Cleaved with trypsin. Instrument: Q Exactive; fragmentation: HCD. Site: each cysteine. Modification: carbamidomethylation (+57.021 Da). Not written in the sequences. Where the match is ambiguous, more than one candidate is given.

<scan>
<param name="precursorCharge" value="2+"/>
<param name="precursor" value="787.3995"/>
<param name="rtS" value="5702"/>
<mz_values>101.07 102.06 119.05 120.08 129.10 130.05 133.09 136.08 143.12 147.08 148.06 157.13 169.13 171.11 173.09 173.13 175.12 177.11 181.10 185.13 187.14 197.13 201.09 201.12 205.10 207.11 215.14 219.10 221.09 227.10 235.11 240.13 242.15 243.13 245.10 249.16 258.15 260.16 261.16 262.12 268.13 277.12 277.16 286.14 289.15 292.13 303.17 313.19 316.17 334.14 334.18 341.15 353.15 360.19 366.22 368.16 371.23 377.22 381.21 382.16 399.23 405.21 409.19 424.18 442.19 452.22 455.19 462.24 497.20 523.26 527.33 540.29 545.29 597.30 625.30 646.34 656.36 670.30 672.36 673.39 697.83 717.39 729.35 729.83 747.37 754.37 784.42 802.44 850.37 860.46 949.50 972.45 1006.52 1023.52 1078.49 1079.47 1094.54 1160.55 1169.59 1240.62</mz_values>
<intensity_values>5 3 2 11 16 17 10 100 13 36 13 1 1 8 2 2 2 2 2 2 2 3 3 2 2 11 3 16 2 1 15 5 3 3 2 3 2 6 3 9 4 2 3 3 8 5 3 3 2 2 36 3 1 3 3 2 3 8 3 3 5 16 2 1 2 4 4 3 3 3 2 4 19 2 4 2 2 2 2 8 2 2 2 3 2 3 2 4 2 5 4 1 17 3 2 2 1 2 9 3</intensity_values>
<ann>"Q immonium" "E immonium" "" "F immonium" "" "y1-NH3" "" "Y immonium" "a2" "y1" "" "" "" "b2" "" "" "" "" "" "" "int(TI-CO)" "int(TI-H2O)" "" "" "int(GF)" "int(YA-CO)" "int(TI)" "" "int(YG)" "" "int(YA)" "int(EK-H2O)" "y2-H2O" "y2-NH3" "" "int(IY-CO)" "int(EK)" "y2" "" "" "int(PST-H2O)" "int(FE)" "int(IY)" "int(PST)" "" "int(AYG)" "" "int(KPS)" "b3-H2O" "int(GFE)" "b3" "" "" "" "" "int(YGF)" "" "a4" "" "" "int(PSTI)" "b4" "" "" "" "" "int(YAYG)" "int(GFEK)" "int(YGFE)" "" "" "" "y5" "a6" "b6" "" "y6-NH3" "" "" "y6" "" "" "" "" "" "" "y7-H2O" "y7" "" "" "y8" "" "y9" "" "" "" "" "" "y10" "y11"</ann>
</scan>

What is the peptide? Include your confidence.
GIYAYGFEKPSTIQ, high

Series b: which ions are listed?
b2, b3, b4 and b6.